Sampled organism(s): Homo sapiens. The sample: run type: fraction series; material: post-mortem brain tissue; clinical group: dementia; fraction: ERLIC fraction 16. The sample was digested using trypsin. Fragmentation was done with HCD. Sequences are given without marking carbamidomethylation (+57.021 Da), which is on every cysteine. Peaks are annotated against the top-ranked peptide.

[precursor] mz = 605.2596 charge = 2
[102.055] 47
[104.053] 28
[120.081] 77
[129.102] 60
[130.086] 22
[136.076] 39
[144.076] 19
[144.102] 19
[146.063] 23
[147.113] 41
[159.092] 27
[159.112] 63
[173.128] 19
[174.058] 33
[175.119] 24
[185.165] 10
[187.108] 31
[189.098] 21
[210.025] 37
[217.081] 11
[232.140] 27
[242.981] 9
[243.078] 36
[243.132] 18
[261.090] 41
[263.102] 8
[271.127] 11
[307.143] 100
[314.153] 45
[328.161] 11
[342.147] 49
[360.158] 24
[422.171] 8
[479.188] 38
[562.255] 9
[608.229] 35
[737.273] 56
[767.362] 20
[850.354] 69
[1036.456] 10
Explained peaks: y1 = 147.11, y2 = 307.14, y3 = 422.17, y4 = 479.19, y5 = 608.23, y6 = 737.27, y7 = 850.35, y9 = 1036.46, b1 = 174.06, b2 = 261.09, b3 = 360.16, y1-H2O = 129.10, y1-NH3 = 130.09, b2-H2O = 243.08, b3-H2O = 342.15, a1 = 146.06, int. SV-CO = 159.11, int. SV = 187.11, int. IE = 243.13, imm E = 102.06, imm M = 104.05
Likeliest peptide: [Acetyl]-MSVIEEGDCK - 99%
Calculated mass: 1208.5053 Da
Mass error: -0.6 ppm
Neutral mass: 1208.505 Da
Residues whose order the peaks leave open: none